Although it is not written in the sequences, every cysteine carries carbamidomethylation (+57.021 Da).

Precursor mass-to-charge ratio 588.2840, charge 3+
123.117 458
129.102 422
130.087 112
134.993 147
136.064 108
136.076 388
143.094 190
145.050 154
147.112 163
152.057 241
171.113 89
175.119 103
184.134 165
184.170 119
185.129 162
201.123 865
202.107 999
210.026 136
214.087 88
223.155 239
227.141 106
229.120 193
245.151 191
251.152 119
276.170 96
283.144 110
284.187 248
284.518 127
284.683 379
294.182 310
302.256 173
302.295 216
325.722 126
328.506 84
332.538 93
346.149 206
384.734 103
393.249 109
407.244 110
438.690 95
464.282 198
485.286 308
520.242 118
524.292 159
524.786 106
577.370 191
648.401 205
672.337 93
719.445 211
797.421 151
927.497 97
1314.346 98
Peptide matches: {"DLQYFM[Oxidation]DDAALAVFK": "99%"}
Modifications: oxidation on M6 | Theoretical neutral mass: 1761.8284 Da | Error: +1.0 ppm | Intensity explained: 34% | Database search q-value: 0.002 | Source protein: CbbX protein (cbbX, D8LPQ0) | Order taken from the database: D1-L2, Q3-Y4, F5-D8
Ions assigned:
129.102: y1-H2O
130.087: y1-NH3
136.076: immonium Y
147.112: y1
201.123: a2
229.120: b2
276.170: y2-H2O
294.182: y2
393.249: y3
464.282: y4
520.242: b4
577.370: y5
648.401: y6
719.445: y7

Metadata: Material from Ectocarpus siliculosus was analysed. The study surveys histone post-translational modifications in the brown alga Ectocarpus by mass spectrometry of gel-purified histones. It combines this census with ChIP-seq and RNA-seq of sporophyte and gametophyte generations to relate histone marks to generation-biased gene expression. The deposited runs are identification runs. Recorded for this sample: strain: Ec32; material: histones from isolated nuclei; extract: acid-extracted histones, SDS-PAGE gel band, protease digest. Digested with trypsin. Mass spectrometer: Q Exactive HF-X. Fragmentation method: HCD.